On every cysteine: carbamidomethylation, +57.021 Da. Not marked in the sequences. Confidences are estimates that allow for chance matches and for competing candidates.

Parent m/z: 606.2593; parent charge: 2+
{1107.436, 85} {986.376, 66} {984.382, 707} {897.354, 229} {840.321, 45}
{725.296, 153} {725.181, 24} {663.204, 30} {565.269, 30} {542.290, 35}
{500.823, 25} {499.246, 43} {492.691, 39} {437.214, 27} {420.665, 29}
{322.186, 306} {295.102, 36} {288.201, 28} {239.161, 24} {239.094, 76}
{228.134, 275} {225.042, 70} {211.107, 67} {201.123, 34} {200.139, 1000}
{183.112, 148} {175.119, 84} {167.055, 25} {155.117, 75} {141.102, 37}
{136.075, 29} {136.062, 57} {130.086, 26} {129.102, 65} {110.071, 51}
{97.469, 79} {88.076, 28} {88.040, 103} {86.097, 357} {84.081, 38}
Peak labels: 175.119 y_1, 322.186 y_2, 437.214 y_3, 565.269 y_4, 725.296 y_5, 840.321 y_6, 420.665 y_6^2, 897.354 y_7, 984.382 y_8, 492.691 y_8^2, 228.134 b_2, 211.107 b_2-NH3, 200.139 a_2, 183.112 LS-H2O internal, 201.123 LS internal, 86.097 immonium L/I, 88.040 immonium D
Sequence: NLSGDCQDFR
Est. probability: 99%
Mods: only the fixed ones
Elemental formula: C48H74N16O19S
Calculated mass: 1210.5037 Da
Bond coverage: 8 of 9
Source protein: Microtubule-actin cross-linking factor 1, isoforms 6/7 (MACF1, O94854)
Measured neutral mass: 1210.504 Da
Order not shown by the fragments: N1-L2

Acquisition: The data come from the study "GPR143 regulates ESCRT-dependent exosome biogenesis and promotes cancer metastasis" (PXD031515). Taxon: Homo sapiens. The data come from Q Exactive.